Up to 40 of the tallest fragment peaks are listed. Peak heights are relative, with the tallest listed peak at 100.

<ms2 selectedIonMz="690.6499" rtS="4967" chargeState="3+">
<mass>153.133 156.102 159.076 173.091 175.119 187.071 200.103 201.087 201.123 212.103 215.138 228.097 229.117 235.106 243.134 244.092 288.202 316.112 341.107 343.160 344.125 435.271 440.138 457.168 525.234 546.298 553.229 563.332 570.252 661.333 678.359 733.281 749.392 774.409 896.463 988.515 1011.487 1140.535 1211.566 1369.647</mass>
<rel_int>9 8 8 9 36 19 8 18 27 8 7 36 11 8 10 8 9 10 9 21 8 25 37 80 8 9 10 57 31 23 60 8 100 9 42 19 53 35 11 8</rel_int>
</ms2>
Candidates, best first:
1. [+42.0106]-GQNDLMGTAEDFADQFLR - 0.99
Modified residues: acetylation on the N-terminus; Formula: C88H132N24O32S; Mass error: +5.7 ppm; Explained intensity: 88%; Backbone bonds with an ion: 14 of 17; Source protein: Surfeit locus protein 4 (SURF4, O15260); Location: 2-19; Taxon: Homo sapiens
What each peak is:
159.076,int(GT)
173.091,int(TA)
175.119,y1
187.071,int(AD)
200.103,a2
201.087,int(AE)
201.123,int(DL-CO)
228.097,b2
229.117,int(DL)
244.092,int(DQ)
288.202,y2
316.112,int(AED)
343.160,int(NDL)
435.271,y3
440.138,b4-NH3
457.168,b4
546.298,y4-NH3
553.229,b5-NH3
563.332,y4
570.252,b5
661.333,y5-NH3
678.359,y5
749.392,y6
896.463,y7
1011.487,y8
1140.535,y9
1211.566,y10
1369.647,y12

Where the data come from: Sample species: Homo sapiens. Experimental condition: strain: HCA2-hTert; material: primary fibroblasts; genotype: ATG7 knockout; treatment: heavy SILAC labeling (13C6 Arg, 13C6 Lys); time: 2 days of labeling; medium: SILAC MEM with 15% dialyzed FBS; setting: confluent quiescent culture. Enzyme: trypsin. Method used for fragmentation: HCD.